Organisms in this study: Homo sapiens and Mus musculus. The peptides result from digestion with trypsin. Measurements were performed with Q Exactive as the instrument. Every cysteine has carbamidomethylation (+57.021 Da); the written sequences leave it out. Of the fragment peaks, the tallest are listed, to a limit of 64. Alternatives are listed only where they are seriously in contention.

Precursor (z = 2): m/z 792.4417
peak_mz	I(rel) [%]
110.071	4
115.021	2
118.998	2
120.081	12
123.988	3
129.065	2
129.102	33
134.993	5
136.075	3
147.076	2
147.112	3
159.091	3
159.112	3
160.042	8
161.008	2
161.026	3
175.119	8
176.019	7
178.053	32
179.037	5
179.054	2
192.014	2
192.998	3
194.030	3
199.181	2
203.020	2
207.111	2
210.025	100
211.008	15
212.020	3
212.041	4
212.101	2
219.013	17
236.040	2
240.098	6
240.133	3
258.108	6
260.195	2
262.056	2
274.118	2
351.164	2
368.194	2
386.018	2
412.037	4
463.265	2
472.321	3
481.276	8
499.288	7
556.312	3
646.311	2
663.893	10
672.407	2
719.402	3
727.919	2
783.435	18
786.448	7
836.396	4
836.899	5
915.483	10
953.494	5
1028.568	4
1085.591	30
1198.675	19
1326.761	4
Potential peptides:
* EQKLGLENAEALIR (0.99)
Molecular formula: C68H118N20O23
Calculated monoisotopic mass: 1582.8679 Da
Error: +0.6 ppm
Intensity explained: 32%
Cleavages seen: 10 of 13
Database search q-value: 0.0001
Precursor neutral mass: 1582.869 Da
Stretches of unproven order: A9-E10, A11-I13
Fragment matches: y1 at 175.12 | y4 at 472.32 | y6 at 672.41 | y7 at 786.45 | y8 at 915.48 | y9 at 1028.57 | y10 at 1085.59 | y11 at 1198.68 | y12 at 1326.76 | y12(2+) at 663.89 | y13(2+) at 727.92 | b2 at 258.11 | b4 at 499.29 | b5 at 556.31 | y13-NH3(2+) at 719.40 | b2-H2O at 240.10 | b3-H2O at 368.19 | b4-H2O at 481.28 | precursor-H2O(2+) at 783.44